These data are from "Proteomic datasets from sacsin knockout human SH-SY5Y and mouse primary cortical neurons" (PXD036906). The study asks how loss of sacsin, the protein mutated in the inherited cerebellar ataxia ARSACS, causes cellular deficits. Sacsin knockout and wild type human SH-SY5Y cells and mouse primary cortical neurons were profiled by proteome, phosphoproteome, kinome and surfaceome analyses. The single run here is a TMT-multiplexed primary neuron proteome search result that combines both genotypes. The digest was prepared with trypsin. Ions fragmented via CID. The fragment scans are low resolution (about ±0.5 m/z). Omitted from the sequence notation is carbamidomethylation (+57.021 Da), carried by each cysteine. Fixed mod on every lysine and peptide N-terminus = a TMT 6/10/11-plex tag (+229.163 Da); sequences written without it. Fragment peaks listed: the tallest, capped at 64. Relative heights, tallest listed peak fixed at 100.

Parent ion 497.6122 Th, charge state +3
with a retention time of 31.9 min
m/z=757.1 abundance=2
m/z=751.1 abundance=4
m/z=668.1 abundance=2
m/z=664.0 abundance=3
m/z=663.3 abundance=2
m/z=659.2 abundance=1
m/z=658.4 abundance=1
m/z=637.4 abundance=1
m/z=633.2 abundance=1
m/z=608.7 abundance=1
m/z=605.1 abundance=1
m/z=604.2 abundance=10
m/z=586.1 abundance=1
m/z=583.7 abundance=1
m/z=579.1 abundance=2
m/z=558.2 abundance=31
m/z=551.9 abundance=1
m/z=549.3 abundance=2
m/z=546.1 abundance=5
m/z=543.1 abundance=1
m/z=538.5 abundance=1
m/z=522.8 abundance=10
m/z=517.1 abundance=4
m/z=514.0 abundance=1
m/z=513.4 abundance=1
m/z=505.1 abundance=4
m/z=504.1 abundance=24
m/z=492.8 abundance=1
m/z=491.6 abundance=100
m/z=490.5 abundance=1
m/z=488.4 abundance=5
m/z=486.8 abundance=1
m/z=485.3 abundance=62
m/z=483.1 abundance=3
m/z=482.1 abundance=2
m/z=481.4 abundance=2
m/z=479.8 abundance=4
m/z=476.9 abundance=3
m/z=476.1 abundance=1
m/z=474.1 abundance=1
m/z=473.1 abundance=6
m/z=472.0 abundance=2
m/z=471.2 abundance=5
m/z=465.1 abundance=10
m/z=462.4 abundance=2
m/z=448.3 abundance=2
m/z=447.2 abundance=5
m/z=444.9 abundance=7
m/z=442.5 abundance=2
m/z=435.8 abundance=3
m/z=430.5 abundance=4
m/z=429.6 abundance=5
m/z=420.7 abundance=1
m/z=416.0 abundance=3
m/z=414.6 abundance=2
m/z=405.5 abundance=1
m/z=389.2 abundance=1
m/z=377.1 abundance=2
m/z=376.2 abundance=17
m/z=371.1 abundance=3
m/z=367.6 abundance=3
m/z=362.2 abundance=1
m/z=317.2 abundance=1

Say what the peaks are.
{"y1+ +K": 376.2, "y3+ +GA": 504.1, "y5++ +TE": 367.6, "y7++ +PN": 473.1, "b4+": 546.1, "b9++": 522.8, "b10++ +A": 558.2, "b8-H2O++": 485.3, "parent-H2O+++": 491.6, "y1+ 13C": 377.1, "y3+ 13C": 505.1}

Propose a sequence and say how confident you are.
SASAPNTEGAK
Probability: 99%